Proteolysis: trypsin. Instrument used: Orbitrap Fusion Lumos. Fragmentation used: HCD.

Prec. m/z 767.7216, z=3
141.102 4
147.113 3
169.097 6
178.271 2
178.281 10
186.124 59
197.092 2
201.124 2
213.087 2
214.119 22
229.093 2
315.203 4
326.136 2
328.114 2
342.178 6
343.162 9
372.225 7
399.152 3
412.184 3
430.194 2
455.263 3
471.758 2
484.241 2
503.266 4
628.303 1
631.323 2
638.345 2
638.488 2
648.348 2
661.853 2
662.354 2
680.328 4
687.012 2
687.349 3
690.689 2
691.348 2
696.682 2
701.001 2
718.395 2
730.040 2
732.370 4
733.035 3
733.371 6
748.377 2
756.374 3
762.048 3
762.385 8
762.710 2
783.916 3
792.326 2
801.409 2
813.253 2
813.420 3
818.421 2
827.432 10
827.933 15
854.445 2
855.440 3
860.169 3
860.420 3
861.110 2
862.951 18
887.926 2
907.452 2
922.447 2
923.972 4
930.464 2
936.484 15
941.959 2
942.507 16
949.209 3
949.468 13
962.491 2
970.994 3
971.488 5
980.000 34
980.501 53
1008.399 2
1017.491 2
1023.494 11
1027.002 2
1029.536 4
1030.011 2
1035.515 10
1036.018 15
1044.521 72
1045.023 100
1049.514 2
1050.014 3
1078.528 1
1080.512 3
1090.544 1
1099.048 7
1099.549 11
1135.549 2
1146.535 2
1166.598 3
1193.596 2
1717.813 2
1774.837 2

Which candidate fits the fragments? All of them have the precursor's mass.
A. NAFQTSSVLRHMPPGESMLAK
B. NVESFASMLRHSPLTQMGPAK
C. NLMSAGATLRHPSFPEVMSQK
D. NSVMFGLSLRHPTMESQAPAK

Selected: B, NVESFASMLRHSPLTQMGPAK. Count of matched b and y ions: 1 for A, 23 for B, 3 for C and 4 for D.

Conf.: 99%
Annotation:
* 147.113 = y1
* 315.203 = y3
* 372.225 = y4
* 503.266 = y5
* 631.323 = y6
* 732.370 = y7
* 942.507 = y9
* 471.758 = y9++
* 1029.536 = y10
* 1166.598 = y11
* 661.853 = y12++
* 718.395 = y13++
* 783.916 = y14++
* 827.432 = y15++
* 862.951 = y16++
* 936.484 = y17++
* 980.000 = y18++
* 1044.521 = y19++
* 696.682 = y19+++
* 214.119 = b2
* 343.162 = b3
* 430.194 = b4
* 1135.549 = b10
* 680.328 = b12++
* 201.124 = y2-NH3
* 818.421 = y15-H2O++
* 854.445 = y16-NH3++
* 970.994 = y18-H2O++
* 971.488 = y18-NH3++
* 1035.515 = y19-H2O++
* 1036.018 = y19-NH3++
* 197.092 = b2-NH3
* 326.136 = b3-NH3
* 412.184 = b4-H2O
* 628.303 = b11-NH3++
* 186.124 = a2
* 762.048 = prec-NH3+++
* 141.102 = int PA-CO
* 169.097 = int PA
* 662.354 = y12++ 13C
* 762.385 = prec-NH3+++ 13C
* 827.933 = y15++ 13C
* 980.501 = y18++ 13C
* 1045.023 = y19++ 13C